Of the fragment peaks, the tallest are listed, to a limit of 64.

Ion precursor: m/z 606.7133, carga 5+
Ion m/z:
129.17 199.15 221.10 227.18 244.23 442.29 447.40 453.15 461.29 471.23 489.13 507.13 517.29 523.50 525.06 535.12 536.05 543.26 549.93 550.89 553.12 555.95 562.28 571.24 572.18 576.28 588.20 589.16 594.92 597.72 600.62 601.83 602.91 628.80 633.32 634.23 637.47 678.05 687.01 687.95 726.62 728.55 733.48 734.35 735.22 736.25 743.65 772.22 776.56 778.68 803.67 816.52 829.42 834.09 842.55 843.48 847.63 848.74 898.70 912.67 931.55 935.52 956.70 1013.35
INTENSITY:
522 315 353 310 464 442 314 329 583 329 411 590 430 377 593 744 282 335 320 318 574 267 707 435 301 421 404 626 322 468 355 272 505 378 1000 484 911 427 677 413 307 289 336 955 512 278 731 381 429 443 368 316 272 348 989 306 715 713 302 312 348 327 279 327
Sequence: N(+0.98)GVAQEPVHLDSPAIKHQFLLTGDTQGR, 55% or NGVAQEPVHLDSPAIKHQ(+0.98)FLLTGDTQGR, 10% or NGVAQ(+0.98)EPVHLDSPAIKHQFLLTGDTQGR, 10%
Neutral mass: 3028.530 Da
Peak assignments (first sequence):
- 461.29: y4
- 576.28: y5 +D
- 633.32: y6 +G
- 734.35: y7 +T
- 847.63: y8 +L
- 471.23: b5
- 728.55: b20^3+
- 244.23: a3
- 829.42: b16^2+ or y8-H2O
- 634.23: y6 13C
- 735.22: y7 13C

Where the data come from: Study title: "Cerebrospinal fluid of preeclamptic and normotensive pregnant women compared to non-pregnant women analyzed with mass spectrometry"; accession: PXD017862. Source organism: Homo sapiens. The study asks whether pregnancy-related proteins in cerebrospinal fluid are associated with preeclampsia. CSF collected at spinal anesthesia from preeclamptic women, normotensive pregnant women and non-pregnant women was compared by label-free proteomics. The proteins underwent trypsin digestion. Fragmentation by HCD; spectra measured on Orbitrap Fusion Lumos. MS2 resolution: low (0.5 m/z tolerance).